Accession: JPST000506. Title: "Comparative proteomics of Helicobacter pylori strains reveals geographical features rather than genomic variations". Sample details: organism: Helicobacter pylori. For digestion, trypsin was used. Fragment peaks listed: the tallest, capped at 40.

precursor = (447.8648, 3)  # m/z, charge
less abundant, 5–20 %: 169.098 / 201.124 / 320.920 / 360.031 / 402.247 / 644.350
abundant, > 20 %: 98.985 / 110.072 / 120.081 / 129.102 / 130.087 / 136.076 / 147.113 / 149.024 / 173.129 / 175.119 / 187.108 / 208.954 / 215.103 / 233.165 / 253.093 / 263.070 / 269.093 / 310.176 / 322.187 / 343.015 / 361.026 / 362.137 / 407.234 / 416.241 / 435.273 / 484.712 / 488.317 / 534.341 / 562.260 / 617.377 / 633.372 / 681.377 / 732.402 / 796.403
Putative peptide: M[+15.9949]EFDLQHDYK, highly likely, 90%
Formula: C59H84N14O20S; Monoisotopic mass: 1340.5707 Da; Explained intensity: 32%; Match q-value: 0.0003; Protein: Anthranilate synthase component 1 (trpE, O25869); Residues: 335-344; Observed mass: 1340.573 Da; Residues whose order the peaks leave open: M1-Q6, H7-D8
What each peak is: 147.113 y1, 310.176 y2, 562.260 y4, 129.102 y1-H2O, 130.087 y1-NH3, 110.072 imm(H), 120.081 imm(F), 136.076 imm(Y)
Further peaks fit a co-eluting peptide: VDM[+15.9949]VIFR, 2+, precursor 448.24. Ions: 175.119 y1, 215.103 b2, 322.187 y2, 362.137 b3, 435.273 y3, 534.341 y4, 681.377 y5, 796.403 y6